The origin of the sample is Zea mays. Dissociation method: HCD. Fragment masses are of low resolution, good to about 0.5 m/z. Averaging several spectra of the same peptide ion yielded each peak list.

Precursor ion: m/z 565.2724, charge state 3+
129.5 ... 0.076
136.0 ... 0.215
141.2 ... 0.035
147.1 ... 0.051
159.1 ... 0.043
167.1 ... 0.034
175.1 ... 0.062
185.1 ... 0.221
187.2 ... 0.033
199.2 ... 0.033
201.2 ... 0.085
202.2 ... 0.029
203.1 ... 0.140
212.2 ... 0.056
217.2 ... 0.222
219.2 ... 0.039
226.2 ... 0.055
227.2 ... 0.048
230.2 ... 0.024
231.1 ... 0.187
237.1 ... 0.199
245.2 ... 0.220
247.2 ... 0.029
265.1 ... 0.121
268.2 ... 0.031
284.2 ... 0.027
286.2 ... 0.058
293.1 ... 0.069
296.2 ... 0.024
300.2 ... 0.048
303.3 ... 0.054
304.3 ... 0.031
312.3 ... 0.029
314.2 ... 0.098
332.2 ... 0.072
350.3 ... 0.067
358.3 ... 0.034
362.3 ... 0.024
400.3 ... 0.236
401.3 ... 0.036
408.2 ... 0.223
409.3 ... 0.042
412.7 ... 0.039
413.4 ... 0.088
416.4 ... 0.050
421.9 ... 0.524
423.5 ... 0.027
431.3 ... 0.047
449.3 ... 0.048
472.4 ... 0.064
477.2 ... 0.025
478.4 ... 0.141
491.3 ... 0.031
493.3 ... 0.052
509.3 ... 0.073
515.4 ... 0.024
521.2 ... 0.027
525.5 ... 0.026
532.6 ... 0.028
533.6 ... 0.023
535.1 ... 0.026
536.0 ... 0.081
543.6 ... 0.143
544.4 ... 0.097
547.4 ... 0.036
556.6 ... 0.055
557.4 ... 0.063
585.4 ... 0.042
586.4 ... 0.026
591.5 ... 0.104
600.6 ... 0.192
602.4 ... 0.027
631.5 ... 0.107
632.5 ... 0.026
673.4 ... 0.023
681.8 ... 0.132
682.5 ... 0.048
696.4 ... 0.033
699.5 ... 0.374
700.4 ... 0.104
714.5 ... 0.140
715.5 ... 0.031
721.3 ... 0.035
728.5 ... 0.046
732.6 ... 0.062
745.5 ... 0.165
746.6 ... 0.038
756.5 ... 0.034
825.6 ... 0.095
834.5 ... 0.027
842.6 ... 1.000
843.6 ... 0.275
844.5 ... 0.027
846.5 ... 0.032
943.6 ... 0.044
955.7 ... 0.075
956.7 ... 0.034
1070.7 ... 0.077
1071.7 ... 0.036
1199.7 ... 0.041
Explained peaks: {"147.1": "y1", "303.3": "y2", "416.4": "y3", "544.4": "y4", "631.5": "y5", "745.5": "y6", "842.6": "y7", "421.9": "y7^2", "955.7": "y8", "478.4": "y8^2", "1070.7": "y9", "536.0": "y9^2", "1199.7": "y10", "600.6": "y10^2", "681.8": "y11^2", "732.6": "y12^2", "231.1": "b2", "332.2": "b3", "728.5": "y6-17", "591.5": "y10-18^2", "314.2": "b3-18", "477.2": "b4-18", "721.3": "b6-18", "203.1": "a2", "136.0": "imm(Y)", "632.5": "y5+i", "746.6": "y6+i", "843.6": "y7+i", "956.7": "y8+i", "1071.7": "y9+i"}
Candidates, best first:
1. DDTYEDIPNSQIRK, probability 99%
Modifications: none
Chemical formula: C71H112N20O28
Stretches of unproven order: none